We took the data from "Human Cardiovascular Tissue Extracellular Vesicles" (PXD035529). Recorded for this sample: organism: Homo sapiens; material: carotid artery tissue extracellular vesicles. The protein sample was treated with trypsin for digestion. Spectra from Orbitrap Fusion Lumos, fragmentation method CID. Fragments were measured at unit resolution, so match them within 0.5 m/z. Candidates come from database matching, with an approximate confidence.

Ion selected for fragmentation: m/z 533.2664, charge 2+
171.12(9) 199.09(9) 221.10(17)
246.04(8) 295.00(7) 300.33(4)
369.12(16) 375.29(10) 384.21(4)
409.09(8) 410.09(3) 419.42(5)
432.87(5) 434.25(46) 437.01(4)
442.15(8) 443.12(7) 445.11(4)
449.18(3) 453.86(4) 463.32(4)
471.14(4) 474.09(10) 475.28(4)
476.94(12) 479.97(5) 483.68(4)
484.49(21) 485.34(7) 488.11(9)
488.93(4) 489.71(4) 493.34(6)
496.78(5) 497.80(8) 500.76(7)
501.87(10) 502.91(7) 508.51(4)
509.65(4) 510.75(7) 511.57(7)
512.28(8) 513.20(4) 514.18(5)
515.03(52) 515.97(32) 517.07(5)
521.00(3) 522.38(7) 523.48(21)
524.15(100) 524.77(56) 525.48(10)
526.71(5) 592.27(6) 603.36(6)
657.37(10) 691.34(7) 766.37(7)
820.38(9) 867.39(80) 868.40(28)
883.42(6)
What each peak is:
| m/z | ion |
|---|---|
| 246.04 | y2 |
| 375.29 | y3 |
| 474.09 | y4 |
| 603.36 | y5 |
| 766.37 | y6 |
| 867.39 | y7 |
| 434.25 | y7^2 |
| 199.09 | b2 |
| 300.33 | b3 |
| 463.32 | b4 |
| 592.27 | b5 |
| 691.34 | b6 |
| 820.38 | b7 |
| 445.11 | b4-18 |
| 171.12 | a2 |
| 524.15 | precursor-18^2 |
| 475.28 | y4+i |
| 868.40 | y7+i |
Candidates: {"VVTM[Dioxidation]EVEAR": "90%"}
Theoretical neutral mass: 1064.5172 Da
Precursor error: +1.0 ppm
Matched intensity: 44%
Organism: Homo sapiens
Neutral mass: 1064.518 Da
Residues the ladder does not order: A8-R9